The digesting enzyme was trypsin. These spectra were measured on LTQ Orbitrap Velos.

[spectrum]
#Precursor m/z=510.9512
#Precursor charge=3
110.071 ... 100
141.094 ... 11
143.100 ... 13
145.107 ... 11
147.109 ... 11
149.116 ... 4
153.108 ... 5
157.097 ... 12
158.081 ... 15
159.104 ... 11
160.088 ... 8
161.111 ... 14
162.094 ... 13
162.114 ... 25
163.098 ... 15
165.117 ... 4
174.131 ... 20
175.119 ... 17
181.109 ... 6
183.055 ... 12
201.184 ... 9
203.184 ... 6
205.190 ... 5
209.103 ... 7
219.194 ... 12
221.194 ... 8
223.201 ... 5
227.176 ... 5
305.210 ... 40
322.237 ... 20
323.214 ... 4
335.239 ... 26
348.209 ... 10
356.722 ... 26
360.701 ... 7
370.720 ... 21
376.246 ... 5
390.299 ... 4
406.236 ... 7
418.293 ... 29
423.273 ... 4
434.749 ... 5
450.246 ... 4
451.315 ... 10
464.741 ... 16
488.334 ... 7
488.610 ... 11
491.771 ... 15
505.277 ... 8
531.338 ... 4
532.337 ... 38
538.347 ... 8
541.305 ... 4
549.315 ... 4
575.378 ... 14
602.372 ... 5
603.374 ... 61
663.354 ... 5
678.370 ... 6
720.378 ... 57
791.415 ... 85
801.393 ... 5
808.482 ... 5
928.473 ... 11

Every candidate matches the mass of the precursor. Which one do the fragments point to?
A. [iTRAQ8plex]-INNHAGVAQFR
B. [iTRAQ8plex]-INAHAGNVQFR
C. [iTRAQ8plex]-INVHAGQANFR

Selected: B, [iTRAQ8plex]-INAHAGNVQFR. Count the b and y ions that match: 5 for A, 16 for B and 3 for C.

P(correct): 0.99
Marked peaks: {"175.119": "y1", "450.246": "y3", "549.315": "y4", "663.354": "y5", "720.378": "y6", "791.415": "y7", "928.473": "y8", "464.741": "y8++", "418.293": "b1", "532.337": "b2", "603.374": "b3", "370.720": "b4++", "406.236": "b5++", "434.749": "b6++", "491.771": "b7++", "541.305": "b8++", "390.299": "a1", "575.378": "a3", "505.277": "precursor-NH3+++", "181.109": "internal-AH-CO", "209.103": "internal-AH", "110.071": "immonium H", "305.210": "whole tag"}